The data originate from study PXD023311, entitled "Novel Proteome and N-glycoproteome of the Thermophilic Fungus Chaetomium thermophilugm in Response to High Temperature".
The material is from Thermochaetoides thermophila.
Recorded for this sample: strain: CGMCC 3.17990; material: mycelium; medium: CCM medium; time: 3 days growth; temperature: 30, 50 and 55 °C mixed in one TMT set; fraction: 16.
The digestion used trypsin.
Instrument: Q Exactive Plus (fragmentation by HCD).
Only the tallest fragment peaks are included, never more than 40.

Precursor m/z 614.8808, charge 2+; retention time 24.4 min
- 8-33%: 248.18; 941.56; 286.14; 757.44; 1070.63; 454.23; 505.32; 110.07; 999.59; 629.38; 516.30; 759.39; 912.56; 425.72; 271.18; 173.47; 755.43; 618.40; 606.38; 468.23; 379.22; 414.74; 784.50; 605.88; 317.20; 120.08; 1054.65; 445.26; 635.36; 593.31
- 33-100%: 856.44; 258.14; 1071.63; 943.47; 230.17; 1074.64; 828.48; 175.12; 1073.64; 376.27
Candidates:
1. [+229.1629]-SQALQAILR (confidence 99%)
PTMs: a TMT 6/10/11-plex tag on the N-terminus | Elemental formula: C51[13C]4H98N15[15N]O15 | Calculated mass: 1227.7502 Da | Intensity explained: 30% | Cleavages seen: 8 of 8 | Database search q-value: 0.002 | From protein: YEATS domain-containing protein (CTHT_0026540, G0S6K5) | Species: Chaetomium thermophilum | Peptide ends: one end was not made by the enzyme | Stretches of unproven order: none
Peak assignments: y(1) = 175.12 | whole tag = 230.17 | y(2)-NH3 = 271.18 | b(1) = 317.20 | b(2) = 445.26 | b(3) = 516.30 | b(4) = 629.38 | b(5) = 757.44 | y(7) = 784.50 | b(6) = 828.48 | y(8) = 912.56 | b(7) = 941.56 | b(8) = 1054.65